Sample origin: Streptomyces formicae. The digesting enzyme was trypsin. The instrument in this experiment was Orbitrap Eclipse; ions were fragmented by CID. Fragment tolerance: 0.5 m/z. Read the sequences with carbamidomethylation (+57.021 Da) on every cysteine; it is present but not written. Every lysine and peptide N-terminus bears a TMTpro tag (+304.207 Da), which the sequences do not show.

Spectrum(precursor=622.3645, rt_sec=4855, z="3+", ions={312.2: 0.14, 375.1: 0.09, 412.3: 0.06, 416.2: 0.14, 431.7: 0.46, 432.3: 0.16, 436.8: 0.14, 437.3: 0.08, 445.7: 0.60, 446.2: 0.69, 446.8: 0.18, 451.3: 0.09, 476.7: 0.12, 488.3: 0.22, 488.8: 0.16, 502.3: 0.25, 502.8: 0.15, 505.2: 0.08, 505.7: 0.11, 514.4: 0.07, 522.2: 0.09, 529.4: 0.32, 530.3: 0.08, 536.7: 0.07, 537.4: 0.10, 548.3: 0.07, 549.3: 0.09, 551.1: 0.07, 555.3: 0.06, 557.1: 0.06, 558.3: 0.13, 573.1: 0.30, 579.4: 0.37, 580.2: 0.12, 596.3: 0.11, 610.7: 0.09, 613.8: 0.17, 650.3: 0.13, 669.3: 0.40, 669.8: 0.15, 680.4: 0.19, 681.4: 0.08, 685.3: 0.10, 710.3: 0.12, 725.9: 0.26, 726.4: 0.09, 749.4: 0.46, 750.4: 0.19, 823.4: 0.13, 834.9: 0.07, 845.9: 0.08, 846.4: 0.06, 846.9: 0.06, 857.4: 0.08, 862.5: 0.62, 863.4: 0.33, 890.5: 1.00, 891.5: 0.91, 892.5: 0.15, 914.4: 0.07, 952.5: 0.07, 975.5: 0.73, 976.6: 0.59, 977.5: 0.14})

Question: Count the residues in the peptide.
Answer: The peptide is 14 residues long.

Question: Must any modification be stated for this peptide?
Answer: No.

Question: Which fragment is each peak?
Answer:
312.2 y2
446.2 y8^2
502.3 y9^2
536.7 b7^2
579.4 y5
650.3 b3
680.4 y6
681.4 y6+i
749.4 b4
750.4 b4+i
845.9 b13^2
862.5 b5
863.4 b5+i
890.5 y8
975.5 b6

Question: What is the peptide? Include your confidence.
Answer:
1) TEDVLLPLTPGLHR (99%)